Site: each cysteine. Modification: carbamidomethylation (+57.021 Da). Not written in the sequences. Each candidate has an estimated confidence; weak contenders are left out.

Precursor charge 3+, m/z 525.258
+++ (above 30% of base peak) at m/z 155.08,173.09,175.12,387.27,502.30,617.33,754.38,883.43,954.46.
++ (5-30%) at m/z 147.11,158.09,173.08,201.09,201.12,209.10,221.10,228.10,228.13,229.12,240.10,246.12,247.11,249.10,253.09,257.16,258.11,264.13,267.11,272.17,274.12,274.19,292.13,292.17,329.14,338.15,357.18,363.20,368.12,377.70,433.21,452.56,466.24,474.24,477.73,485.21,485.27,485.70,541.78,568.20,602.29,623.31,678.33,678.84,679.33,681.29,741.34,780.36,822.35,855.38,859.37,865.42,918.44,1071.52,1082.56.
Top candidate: AEQYKAEHDDLVR (firm, 99%)
Modified residues: none | Formula: C67H104N20O24 | Intensity explained: 76% | Bond coverage: 11 of 12 | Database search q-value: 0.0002 | From protein: Transketolase (MMYC01_200365, A0A175WHS9) | Protein positions: 320-332 | Protein's organism: Madurella mycetomatis | Termini: one end was not made by the enzyme | Stretches of unproven order: A1-E2
Fragment matches:
* 175.12 = y1
* 274.19 = y2
* 387.27 = y3
* 502.30 = y4
* 617.33 = y5
* 754.38 = y6
* 377.70 = y6++
* 883.43 = y7
* 954.46 = y8
* 477.73 = y8++
* 1082.56 = y9
* 541.78 = y9++
* 623.31 = y10++
* 201.09 = b2
* 329.14 = b3
* 158.09 = y1-NH3
* 257.16 = y2-NH3
* 485.27 = y4-NH3
* 865.42 = y7-H2O
* 433.21 = y7-H2O++
* 678.33 = y11-H2O++
* 602.29 = b5-H2O
* 173.09 = a2
* 201.12 = int(DL-CO)
* 229.12 = int(DL)
* 240.10 = int(EQ-H2O)
* 249.10 = int(EH-H2O)
* 253.09 = int(HD)
* 258.11 = int(EQ)
* 267.11 = int(EH)
* 292.17 = int(YK)
* 338.15 = int(AEH)
* 363.20 = int(YKA)
* 368.12 = int(HDD)
* 466.24 = int(KAEH)
* 678.84 = y11-H2O++ isotope

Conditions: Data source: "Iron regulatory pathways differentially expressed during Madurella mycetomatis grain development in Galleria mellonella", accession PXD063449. Species of origin: Madurella mycetomatis. The sample: strain: MM55; material: mycelia; treatment: iron limitation; time: 7 days; medium: iron-deplete yeast nitrogen base with glucose and glutamine, pH 6.5; extract: SDS lysate, FASP tryptic digest. Peptides were produced with trypsin as the protease. Instrument = Q Exactive; fragmentation = HCD.